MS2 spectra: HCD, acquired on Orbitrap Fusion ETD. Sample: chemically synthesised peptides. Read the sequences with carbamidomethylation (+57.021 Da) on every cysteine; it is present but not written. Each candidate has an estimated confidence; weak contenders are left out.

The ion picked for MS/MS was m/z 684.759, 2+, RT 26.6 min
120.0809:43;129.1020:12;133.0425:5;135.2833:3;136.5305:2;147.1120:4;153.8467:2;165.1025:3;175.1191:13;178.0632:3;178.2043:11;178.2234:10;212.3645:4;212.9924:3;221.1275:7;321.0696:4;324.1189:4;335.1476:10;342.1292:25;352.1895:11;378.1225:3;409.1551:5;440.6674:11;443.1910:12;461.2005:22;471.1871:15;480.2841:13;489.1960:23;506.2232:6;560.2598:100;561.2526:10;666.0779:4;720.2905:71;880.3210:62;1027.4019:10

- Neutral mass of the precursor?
  Multiplying (m/z − 1.00728) by 2 gives a neutral mass of 1367.503 Da.

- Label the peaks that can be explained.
  175.1191 = y1, 335.1476 = y2, 560.2598 = y4, 720.2905 = y5, 880.3210 = y6, 440.6674 = y6++, 1027.4019 = y7, 342.1292 = b3, 489.1960 = b4, 324.1189 = b3-H2O, 471.1871 = b4-H2O, 461.2005 = a4, 321.0696 = int CC, 409.1551 = int TFC, 120.0809 = imm. F, 133.0425 = imm. C(cam)

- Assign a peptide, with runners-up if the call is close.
  1. (-17.03)-QETFCCPQCR	0.99